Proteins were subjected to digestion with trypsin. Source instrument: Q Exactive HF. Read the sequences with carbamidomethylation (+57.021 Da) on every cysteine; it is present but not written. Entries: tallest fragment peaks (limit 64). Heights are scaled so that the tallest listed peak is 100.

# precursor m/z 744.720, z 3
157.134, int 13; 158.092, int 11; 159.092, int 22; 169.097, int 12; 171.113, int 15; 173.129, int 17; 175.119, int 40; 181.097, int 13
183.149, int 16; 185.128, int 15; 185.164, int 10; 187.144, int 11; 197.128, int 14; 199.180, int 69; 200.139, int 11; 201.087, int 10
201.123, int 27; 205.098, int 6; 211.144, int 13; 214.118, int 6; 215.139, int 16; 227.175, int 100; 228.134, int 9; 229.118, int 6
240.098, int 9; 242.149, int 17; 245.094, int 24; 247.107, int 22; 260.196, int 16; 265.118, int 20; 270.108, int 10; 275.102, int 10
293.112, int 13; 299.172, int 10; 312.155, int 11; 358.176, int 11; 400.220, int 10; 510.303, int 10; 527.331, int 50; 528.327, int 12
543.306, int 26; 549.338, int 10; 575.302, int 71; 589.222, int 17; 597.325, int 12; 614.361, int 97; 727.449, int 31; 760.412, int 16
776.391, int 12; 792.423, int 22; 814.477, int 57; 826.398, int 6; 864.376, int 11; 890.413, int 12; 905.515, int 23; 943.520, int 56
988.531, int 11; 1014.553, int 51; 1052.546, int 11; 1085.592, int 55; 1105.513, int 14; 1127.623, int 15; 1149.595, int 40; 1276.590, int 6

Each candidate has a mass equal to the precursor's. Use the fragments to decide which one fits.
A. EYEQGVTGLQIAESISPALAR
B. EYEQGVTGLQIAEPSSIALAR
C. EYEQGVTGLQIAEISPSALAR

EYEQGVTGLQIAESISPALAR (A). Count of matched b and y ions: 11 for A, 8 for B and 9 for C.

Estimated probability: 99%
Peak assignments: y1-NH3 158.092 | y1 175.119 | a2 265.118 | b2-H2O 275.102 | b2 293.112 | y6-NH3++ 299.172 | int(TGLQ) 400.220 | y5-NH3 510.303 | y5 527.331 | b5-H2O 589.222 | y6-NH3 597.325 | y6 614.361 | y7 727.449 | y8 814.477 | b8 864.376 | y9 943.520 | y10 1014.553 | b10 1105.513 | y11 1127.623
Another precursor seems to contribute: ILIPM(+15.99)INEAAFIK, charge 2, m/z 744.93; its peaks: b2 227.175 | y2 260.196 | y5 549.338 | y7 792.423 | y9 1052.546 | y10 1149.595